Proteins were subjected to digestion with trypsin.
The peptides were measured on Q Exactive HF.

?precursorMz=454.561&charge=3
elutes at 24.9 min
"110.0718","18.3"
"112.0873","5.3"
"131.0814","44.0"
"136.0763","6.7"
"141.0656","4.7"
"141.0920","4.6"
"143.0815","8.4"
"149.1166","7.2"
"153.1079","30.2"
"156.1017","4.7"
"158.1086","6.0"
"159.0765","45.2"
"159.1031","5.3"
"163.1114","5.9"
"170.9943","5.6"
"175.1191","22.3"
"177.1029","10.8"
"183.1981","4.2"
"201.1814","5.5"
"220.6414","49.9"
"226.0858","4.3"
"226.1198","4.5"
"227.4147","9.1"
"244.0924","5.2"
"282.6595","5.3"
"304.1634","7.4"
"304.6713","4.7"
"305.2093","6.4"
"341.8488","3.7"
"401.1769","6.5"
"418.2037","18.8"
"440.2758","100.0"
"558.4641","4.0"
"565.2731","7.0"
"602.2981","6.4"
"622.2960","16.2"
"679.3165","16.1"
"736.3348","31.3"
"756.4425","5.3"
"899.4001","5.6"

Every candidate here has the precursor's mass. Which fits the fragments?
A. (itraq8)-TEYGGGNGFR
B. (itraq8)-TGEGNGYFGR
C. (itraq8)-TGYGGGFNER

(C)
b and y ion matches: 1 for A, 2 for B and 8 for C.

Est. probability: 99%
Peak annotations: immonium R-NH3 at 112.0873 | immonium Y at 136.0763 | y1 at 175.1191 | y2 at 304.1634 | y3-NH3 at 401.1769 | y3 at 418.2037 | y4 at 565.2731 | y5 at 622.2960 | y6 at 679.3165 | y7 at 736.3348 | y8 at 899.4001